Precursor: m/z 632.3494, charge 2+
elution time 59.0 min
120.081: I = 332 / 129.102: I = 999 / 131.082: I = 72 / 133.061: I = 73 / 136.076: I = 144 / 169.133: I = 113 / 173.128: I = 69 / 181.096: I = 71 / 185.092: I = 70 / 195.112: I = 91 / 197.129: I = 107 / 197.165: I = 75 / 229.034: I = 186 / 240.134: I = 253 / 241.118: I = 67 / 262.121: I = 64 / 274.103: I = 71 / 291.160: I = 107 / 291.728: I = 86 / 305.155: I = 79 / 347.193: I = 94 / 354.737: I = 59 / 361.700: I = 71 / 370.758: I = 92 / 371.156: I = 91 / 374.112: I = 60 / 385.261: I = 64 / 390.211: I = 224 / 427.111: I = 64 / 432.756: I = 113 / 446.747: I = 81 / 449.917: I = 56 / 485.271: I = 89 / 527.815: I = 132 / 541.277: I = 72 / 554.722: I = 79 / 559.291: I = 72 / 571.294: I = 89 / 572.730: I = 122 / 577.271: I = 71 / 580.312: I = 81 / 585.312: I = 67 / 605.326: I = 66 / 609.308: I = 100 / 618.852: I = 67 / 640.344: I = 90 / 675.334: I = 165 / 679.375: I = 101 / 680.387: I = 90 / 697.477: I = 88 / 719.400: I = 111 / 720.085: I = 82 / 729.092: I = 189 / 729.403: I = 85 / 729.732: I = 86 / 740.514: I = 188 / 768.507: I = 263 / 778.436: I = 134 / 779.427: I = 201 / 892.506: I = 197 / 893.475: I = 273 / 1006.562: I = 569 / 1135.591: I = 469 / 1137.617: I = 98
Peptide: KELDVVREIY
Match confidence: 0.99
Modifications: none | Elemental formula: C57H94N14O18 | Calculated monoisotopic mass: 1262.6871 Da | Matched intensity: 26% | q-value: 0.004 | Protein: Formin-like protein 2 (FMNL2, Q96PY5) | Species: Homo sapiens
Assignments: 1006.562 = y8+, 1135.591 = y9+, 893.475 = y7+, 240.134 = b2-H2O+, 136.076 = imm. Y, 778.436 = y6+, 679.375 = y5+, 485.271 = b8++, 580.312 = y4+, 559.291 = y9-H2O++, 241.118 = b2-NH3+

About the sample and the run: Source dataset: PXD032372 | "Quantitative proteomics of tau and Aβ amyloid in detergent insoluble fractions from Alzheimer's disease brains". Species sampled: Homo sapiens. Recorded for this sample: material: frontal cortex; clinical group: Alzheimer's disease. The protease here was Lys-N. Fragmentation was carried out by HCD, with Orbitrap Eclipse as the instrument.